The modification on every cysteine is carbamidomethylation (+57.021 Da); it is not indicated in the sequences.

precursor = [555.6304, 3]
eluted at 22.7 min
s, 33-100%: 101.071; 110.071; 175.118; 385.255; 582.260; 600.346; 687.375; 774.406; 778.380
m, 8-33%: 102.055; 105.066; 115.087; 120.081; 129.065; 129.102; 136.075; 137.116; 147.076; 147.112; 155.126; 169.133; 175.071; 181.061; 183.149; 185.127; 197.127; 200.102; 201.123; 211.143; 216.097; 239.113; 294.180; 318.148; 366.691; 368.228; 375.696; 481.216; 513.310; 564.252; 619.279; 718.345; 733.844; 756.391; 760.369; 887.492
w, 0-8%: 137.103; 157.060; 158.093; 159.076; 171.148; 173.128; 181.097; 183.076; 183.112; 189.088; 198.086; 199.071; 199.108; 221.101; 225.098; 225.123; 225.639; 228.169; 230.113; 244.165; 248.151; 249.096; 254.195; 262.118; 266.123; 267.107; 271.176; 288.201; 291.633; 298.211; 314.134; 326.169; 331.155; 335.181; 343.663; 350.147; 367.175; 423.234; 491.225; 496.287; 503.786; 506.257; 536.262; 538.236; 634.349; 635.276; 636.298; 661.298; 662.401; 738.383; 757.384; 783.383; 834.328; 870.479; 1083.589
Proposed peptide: SQQHTPVLSSSQPLR
Probability correct: 99%
Other possibilities: none in contention
Calculated monoisotopic mass: 1663.8642 Da
Error: +3.1 ppm
Backbone bonds with an ion: 11 of 14
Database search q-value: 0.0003
Protein's organism: Homo sapiens
Neutral mass: 1663.869 Da
Peak assignments:
175.118,y1
288.201,y2
385.255,y3
513.310,y4
600.346,y5
687.375,y6
774.406,y7
887.492,y8
216.097,b2
481.216,b4
582.260,b5
291.633,b5^2+
778.380,b7
158.093,y1-17
271.176,y2-17
368.228,y3-17
496.287,y4-17
335.181,y6-18^2+
756.391,y7-18
757.384,y7-17
198.086,b2-18
199.071,b2-17
564.252,b5-18
661.298,b6-18
331.155,b6-18^2+
760.369,b7-18
147.076,internal SS-28
157.060,internal SS-18
169.133,internal PV-28
173.128,internal LS-28
175.071,internal SS
181.097,internal TP-18
183.112,internal LS-18
183.149,internal PL-28
197.127,internal PV
199.108,internal TP
201.123,internal LS
211.143,internal PL
221.101,internal HT-18
239.113,internal HT
266.123,internal QH
101.071,Q immonium
110.071,H immonium

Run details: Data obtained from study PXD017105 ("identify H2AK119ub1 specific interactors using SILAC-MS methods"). Organism(s): Homo sapiens. Sample details: strain: HEK293T; material: nuclear extract pull-down; extract: mononucleosome pull-down, in-gel digest; bait: H2AK119ub1 mononucleosome and unmodified H2A mononucleosome mixed. enzyme=trypsin. The mass spectrometer used was Q Exactive, with HCD as the fragmentation method.